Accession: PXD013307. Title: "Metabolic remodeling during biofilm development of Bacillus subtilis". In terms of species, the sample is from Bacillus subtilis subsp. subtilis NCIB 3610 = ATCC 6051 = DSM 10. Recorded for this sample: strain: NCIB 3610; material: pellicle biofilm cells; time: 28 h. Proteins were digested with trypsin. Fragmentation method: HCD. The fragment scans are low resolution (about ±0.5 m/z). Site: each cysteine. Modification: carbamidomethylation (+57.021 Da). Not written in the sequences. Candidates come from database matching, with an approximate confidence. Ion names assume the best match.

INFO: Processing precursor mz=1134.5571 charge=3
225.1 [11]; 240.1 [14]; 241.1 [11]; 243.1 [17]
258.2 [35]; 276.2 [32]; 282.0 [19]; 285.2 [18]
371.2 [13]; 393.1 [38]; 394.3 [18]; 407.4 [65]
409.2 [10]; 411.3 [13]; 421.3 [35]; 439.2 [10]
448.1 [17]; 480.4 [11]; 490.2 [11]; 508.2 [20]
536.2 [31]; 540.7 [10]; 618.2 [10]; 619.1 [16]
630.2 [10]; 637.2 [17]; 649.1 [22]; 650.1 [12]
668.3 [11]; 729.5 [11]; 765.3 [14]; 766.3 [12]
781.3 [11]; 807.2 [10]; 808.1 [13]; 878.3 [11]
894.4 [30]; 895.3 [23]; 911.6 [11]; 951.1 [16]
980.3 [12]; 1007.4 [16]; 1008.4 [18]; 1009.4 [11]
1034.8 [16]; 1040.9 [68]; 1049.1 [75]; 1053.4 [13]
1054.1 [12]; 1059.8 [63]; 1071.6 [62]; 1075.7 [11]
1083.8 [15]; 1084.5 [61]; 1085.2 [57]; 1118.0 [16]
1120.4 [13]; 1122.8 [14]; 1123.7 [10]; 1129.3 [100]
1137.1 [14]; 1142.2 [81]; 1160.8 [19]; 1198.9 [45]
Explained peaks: 276.2 = y2 +EK | 407.4 = y3 +M | 536.2 = y4 +E | 878.3 = y8 | 1084.5 = y20^2+ | 421.3 = b4 | 508.2 = b5 +S | 637.2 = b6 +E | 894.4 = b8 +QE | 1007.4 = b9 +L | 490.2 = b5-H2O or y9^2+
Peptide call: LIGHSEQELLDAPVSYEAGRQETASALEMEK, almost certain
PTMs: none
Molecular formula: C145H233N39O53S
Theoretical neutral mass: 3400.6457 Da
Explained intensity: 21%
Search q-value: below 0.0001
Protein match: Serine protease Do-like HtrB (htrB, Q9R9I1)
Residues: 29-59
Organism: Bacillus subtilis
Measured neutral mass: 3400.649 Da